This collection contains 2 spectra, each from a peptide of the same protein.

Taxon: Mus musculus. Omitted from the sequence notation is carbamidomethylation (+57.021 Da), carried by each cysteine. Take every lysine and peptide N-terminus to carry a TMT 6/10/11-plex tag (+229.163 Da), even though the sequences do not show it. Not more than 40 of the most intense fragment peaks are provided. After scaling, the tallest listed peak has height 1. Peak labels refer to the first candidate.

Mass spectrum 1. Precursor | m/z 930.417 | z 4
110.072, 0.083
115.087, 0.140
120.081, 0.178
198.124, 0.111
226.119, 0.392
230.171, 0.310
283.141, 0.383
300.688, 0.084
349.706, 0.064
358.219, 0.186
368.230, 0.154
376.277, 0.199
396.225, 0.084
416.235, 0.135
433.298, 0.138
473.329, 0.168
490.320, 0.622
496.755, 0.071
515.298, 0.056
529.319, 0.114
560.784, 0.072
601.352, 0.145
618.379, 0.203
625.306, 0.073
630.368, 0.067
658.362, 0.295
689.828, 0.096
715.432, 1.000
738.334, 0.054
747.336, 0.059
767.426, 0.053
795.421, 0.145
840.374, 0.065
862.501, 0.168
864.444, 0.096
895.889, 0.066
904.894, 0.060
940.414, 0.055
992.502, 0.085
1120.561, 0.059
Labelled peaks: y1 376.277 | y2 433.298 | y3 490.320 | y4 618.379 | y5 715.432 | y5++ 358.219 | y6 862.501 | b2 416.235 | b3 529.319 | b4 658.362 | b5 795.421 | y4-NH3 601.352 | y5-NH3++ 349.706 | b6-H3PO4 864.444 | b7-H3PO4 992.502 | b7-H3PO4++ 496.755 | b8-H3PO4 1120.561 | b8-H3PO4++ 560.784 | b9-H3PO4++ 625.306 | b10-H3PO4++ 689.828 | b11-H3PO4++ 747.336 | b13-H3PO4++ 840.374 | b14-H3PO4++ 904.894 | b15-H3PO4++ 940.414 | a4 630.368 | a5 767.426 | internal PQ-CO 198.124 | internal PQ 226.119 | internal PQG 283.141 | internal PQGL 396.225 | immonium H 110.072 | immonium F 120.081 | whole tag 230.171
First choice: GELEHS(ph)QQEEDGEEAM(ox)VGT(ph)PQGLFPQGGK
Conf.: secure
Alternative assignments: n/a

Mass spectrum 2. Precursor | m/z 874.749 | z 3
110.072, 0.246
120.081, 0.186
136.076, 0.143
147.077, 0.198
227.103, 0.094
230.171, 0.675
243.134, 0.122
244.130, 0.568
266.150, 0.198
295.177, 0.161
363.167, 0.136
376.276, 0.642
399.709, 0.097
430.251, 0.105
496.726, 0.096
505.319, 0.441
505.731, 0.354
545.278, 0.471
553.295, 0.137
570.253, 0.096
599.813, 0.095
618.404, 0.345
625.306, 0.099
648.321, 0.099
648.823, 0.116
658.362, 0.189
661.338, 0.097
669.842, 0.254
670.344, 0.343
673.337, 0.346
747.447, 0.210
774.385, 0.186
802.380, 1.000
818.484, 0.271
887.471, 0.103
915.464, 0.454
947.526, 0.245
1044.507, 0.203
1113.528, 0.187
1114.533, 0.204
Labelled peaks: y1 376.276 | y2 505.319 | y3 618.404 | y4 747.447 | y5 818.484 | y6 947.526 | b2 430.251 | b3 545.278 | b4 673.337 | b5 802.380 | b6 915.464 | b7 1044.507 | b8-H3PO4 1113.528 | a5 774.385 | a6 887.471 | internal EL 243.134 | whole tag 230.171 | b8-H3PO4 13C 1114.533
First choice: AEDQELES(ph)LS(ph)AIEAELEK
Conf.: secure
Alternative assignments: n/a

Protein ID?
Chromogranin-A (Chga, P26339).

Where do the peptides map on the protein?
GELEHSQQEEDGEEAMVGTPQGLFPQGGK (303-331), AEDQELESLSAIEAELEK (435-452).

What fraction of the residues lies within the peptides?
The peptides include 47 of the 463 residues of the protein (10%).